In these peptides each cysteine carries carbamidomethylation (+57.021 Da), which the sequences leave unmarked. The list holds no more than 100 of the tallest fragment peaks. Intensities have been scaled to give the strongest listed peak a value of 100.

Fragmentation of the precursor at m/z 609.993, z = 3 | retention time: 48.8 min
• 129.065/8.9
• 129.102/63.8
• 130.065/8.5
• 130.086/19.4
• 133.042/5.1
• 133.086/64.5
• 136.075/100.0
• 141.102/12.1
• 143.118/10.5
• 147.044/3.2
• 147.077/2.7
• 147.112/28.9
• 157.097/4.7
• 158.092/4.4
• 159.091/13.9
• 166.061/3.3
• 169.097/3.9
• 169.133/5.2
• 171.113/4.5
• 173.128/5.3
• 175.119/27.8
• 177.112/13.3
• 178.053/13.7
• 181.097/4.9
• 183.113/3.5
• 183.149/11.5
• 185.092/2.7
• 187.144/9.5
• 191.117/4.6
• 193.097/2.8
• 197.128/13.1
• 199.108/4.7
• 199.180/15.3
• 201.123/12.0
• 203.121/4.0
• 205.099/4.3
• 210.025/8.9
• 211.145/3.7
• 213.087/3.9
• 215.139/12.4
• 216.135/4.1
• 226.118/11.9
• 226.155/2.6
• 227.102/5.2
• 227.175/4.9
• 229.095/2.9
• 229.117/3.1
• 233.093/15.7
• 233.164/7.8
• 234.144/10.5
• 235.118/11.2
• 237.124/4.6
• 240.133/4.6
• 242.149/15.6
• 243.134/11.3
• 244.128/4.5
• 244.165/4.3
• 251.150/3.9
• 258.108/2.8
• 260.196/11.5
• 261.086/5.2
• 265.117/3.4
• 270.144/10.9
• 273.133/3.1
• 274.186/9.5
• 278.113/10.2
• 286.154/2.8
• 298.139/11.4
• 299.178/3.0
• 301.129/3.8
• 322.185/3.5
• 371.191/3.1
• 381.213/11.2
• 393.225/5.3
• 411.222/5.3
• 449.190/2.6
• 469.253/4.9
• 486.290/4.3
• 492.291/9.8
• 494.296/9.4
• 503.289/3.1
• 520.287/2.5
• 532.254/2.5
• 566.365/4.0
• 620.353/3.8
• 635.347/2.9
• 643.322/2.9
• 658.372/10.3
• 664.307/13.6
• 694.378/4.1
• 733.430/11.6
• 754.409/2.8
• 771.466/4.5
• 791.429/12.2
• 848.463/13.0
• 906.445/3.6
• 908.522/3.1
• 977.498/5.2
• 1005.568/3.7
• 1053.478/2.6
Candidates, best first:
#1 SSITMVGFPHITAPELK (good)
Mods: none | Molecular formula: C83H134N20O24S | Backbone bonds with an ion: 7 of 16 | Neutral mass: 1826.957 Da
Assignments:
* 147.11 = y1
* 260.20 = y2
* 486.29 = y4
* 658.37 = y6
* 771.47 = y7
* 908.52 = y8
* 1005.57 = y9
* 503.29 = y9^2
* 129.10 = y1-H2O
* 130.09 = y1-NH3
* 270.14 = b3-H2O
* 371.19 = b4-H2O
* 147.08 = a2

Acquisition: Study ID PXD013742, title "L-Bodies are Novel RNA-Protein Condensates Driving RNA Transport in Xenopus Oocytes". The analysed material came from Xenopus laevis. Recorded for this sample: material: oocyte lysate, cross-linked, size-exclusion void-volume fractions; time: stage II oocyte. The digesting enzyme was trypsin. The experiment used Q Exactive as its mass spectrometer.